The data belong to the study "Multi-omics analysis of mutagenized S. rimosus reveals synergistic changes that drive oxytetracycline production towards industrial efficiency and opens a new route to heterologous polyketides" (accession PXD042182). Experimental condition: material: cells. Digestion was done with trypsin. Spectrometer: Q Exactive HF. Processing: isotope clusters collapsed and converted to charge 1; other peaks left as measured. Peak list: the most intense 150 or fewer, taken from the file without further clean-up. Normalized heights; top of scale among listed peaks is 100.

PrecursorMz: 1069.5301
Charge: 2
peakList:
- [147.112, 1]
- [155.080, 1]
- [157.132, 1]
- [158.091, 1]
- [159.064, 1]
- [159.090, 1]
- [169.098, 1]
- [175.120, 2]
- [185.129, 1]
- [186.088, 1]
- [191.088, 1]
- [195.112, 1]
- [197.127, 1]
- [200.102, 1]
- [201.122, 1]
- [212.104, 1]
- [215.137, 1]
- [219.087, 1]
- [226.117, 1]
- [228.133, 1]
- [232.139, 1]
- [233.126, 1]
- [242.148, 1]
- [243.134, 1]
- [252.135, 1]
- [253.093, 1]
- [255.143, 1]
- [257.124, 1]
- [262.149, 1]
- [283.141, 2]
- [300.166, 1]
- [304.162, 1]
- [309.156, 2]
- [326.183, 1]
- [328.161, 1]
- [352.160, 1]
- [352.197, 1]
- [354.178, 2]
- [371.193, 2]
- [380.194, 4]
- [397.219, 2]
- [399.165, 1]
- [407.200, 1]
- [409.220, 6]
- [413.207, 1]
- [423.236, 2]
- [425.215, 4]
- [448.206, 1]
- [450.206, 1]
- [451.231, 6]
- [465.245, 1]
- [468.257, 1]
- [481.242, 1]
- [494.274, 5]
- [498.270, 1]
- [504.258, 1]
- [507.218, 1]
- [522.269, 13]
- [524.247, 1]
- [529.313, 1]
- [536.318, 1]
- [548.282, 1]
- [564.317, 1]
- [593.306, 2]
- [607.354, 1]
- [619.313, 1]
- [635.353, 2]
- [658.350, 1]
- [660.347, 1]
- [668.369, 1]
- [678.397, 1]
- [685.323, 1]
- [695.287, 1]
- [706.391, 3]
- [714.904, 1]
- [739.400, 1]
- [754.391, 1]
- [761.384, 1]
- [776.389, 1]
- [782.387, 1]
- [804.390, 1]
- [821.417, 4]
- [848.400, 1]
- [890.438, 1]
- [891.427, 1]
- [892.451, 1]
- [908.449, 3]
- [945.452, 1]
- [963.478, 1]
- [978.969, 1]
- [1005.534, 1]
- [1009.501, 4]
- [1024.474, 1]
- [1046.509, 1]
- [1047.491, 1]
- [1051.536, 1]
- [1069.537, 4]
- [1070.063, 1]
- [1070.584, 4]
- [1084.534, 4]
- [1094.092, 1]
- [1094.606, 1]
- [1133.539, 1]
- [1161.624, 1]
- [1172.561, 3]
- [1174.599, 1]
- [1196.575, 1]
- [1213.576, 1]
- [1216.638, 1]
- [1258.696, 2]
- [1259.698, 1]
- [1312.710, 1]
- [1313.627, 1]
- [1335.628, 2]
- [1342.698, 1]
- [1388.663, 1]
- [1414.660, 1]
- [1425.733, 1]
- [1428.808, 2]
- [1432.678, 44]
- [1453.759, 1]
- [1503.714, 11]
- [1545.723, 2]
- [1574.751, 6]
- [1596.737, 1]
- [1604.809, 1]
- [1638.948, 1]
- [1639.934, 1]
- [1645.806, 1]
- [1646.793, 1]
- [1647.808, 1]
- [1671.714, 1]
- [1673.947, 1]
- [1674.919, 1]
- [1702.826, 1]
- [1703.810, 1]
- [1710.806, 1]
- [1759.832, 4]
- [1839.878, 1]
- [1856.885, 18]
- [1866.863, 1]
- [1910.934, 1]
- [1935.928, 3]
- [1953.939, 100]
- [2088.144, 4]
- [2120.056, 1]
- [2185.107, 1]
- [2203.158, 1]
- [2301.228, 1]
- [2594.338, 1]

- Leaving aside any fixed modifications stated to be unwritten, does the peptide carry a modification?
  No, none to report.

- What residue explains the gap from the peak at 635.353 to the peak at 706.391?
  gap=71.038; residue=alanine (A); residue mass=71.037

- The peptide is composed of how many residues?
  Its length is 21 residues.

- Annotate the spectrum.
  175.12 (y1) | 262.15 (y2) | 409.22 (y3) | 524.25 (y4) | 821.42 (y7) | 908.45 (y8) | 1009.50 (y9) | 1172.56 (y10) | 1335.63 (y11) | 1432.68 (y12) | 1503.71 (y13) | 1574.75 (y14) | 1702.83 (y16) | 1759.83 (y17) | 1856.89 (y18) | 1953.94 (y19) | 185.13 (b2) | 564.32 (b7) | 635.35 (b8) | 706.39 (b9) | 158.09 (y1-17) | 507.22 (y4-17) | 804.39 (y7-17) | 890.44 (y8-18) | 891.43 (y8-17) | 1414.66 (y12-18) | 1935.93 (y19-18) | 157.13 (a2) | 536.32 (a7) | 607.35 (a8) | 678.40 (a9) | 1069.54 (prec^2+) | 169.10 (int(AP)) | 186.09 (int(GGA)) | 195.11 (int(PP)) | 200.10 (int(GAA)) | 201.12 (int(SL)) | 212.10 (int(PGG)) | 252.14 (int(PPG)) | 257.12 (int(GGAA)) | 283.14 (int(PGGA)) | 309.16 (int(PPGG)) | 354.18 (int(PGGAA)) | 380.19 (int(PPGGA)) | 413.21 (int(PSLD)) | 425.22 (int(PGGAAA)) | 451.23 (int(PPGGAA))

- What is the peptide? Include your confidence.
  IAPPGGAAAPYYTSPSLDFSR
Chance of being right: 0.99

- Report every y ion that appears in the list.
  y1, y2, y3, y4, y7, y8, y9, y10, y11, y12, y13, y14, y16, y17, y18 and y19.

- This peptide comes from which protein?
  DUF885 domain-containing protein (SRIMR7_37235, A0ABY3ZEA7), residues 338 to 358.